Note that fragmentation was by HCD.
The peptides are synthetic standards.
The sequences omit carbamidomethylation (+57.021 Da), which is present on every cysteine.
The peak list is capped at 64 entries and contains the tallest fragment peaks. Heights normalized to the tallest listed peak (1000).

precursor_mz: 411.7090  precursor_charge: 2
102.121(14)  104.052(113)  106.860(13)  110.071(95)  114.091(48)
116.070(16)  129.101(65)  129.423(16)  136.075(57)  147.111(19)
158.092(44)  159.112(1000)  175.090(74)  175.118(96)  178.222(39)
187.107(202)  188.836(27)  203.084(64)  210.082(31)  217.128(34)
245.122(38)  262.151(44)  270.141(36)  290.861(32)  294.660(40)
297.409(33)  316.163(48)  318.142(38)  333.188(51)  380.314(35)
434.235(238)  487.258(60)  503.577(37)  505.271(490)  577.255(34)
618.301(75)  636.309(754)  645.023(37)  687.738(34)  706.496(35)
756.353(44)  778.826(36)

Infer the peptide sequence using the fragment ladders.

Precursor at m/z 411.7090 and 2+, hence neutral mass 821.403 Da.

y ladder (C-terminus first), start = water + proton (19.018):
y1 175.118: +156.100 = R
y2 262.151: +87.033 = S
y3 333.188: +71.037 = A
y4 434.235: +101.047 = T
y5 505.271: +71.036 = A
y6 636.309: +131.038 = M
From the last y ion up to MH+: 186.10 = a gap that fits S + V (order open)

So far the sequence reads <186.10>MATASR, with masses in place of the unread parts.

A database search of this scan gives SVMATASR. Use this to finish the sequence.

186.10 = SV (calculated 186.100)
Total: 821.407 Da calculated, 821.403 Da from the precursor.

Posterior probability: 0.99
Fragment matches:
ion	m/z
M immonium	104.052
y1-NH3	158.092
a2	159.112
int MA-CO	175.090
y1	175.118
b2	187.107
int MA	203.084
y2-NH3	245.122
y2	262.151
y3-NH3	316.163
y3	333.188
y4	434.235
y5-H2O	487.258
y5	505.271
y6-H2O	618.301
y6	636.309